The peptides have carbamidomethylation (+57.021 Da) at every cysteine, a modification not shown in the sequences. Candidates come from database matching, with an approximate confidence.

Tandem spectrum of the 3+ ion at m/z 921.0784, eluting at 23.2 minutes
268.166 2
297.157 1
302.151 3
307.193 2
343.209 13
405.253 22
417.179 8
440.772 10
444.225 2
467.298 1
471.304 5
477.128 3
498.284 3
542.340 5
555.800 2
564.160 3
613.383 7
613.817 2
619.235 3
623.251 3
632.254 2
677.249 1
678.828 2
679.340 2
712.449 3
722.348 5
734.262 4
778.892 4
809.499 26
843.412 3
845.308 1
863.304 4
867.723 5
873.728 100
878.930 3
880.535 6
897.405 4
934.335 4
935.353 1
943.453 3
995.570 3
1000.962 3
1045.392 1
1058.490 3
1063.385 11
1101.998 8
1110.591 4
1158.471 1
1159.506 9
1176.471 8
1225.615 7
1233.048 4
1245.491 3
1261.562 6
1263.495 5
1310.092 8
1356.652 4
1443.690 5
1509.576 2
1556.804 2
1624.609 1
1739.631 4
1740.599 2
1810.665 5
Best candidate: AAPGFDSDDEAELSMDDDAPVAAKPAR (confident, 99%)
Mods: none
Formula: C115H177N31O46S
Calculated mass: 2760.2185 Da
Observed mass: 2760.213 Da
Peak identities: 268.166 int APV, 297.157 b4+, 302.151 int PGF, 307.193 y6++, 343.209 y3+, 405.253 y8++, 417.179 int PGFD, 440.772 y9++, 444.225 b5+, 467.298 int PVAAK, 471.304 y4+, 477.128 int MDDD, 498.284 y10++, 542.340 y5+, 555.800 y11++, 613.383 y6+, 619.235 int PGFDSD, 678.828 y13++, 712.449 y7+, 722.348 y14++, 778.892 y15++, 809.499 y8+, 843.412 y16++, 873.728 y25+++, 878.930 y17++, 880.535 y9+, 897.405 y26+++, 943.453 y18++, 995.570 y10+, 1000.962 y19++, 1058.490 y20++, 1101.998 y21++, 1110.591 y11+, 1159.506 y22++, 1225.615 y12+, 1233.048 y23++, 1261.562 y24++, 1310.092 y25++, 1356.652 y13+, 1443.690 y14+

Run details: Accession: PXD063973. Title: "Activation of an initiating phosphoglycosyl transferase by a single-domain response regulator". The material is from Myxococcus xanthus DK 1622. Enzymatic digestion was performed using trypsin. The instrument was Orbitrap Exploris 480, and the fragmentation method was HCD.